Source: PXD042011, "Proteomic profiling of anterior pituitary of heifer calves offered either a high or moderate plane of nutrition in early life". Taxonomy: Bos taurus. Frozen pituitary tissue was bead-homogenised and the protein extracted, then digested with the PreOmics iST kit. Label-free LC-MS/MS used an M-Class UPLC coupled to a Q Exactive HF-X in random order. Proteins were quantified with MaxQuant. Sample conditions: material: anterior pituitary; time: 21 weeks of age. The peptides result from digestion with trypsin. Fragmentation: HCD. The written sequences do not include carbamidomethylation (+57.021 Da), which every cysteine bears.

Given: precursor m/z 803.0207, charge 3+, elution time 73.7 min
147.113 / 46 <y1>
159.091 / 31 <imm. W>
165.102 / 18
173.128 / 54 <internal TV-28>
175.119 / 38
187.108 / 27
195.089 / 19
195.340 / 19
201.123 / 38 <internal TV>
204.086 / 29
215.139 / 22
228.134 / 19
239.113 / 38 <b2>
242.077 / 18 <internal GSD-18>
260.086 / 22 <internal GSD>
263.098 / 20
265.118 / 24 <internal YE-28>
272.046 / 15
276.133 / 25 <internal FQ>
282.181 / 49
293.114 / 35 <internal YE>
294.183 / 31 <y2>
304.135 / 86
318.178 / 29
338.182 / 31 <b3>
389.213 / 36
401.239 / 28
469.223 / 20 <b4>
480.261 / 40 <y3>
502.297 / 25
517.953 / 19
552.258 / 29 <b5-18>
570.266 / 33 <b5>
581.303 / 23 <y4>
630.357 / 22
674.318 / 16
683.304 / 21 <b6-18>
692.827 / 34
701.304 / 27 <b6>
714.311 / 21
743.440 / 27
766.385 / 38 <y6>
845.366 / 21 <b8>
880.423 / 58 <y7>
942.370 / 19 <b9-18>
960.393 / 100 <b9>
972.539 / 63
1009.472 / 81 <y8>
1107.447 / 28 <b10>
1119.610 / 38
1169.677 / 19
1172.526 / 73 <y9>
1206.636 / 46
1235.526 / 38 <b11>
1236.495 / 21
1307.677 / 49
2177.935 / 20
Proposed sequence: HTVMTMGSDFQYENANTWFK
Estimated confidence: almost certain
Also possible: none found
Monoisotopic mass: 2406.0409 Da; Matched intensity: 54%; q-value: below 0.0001; Taxon: Bos taurus
Probable co-eluting peptide: VSITSFTQLQLAGNK [z=2] - 187.11 (b2), 318.18 (y3), 389.21 (y4), 401.24 (b4), 502.30 (y5), 630.36 (y6), 743.44 (y7), 1119.61 (y10)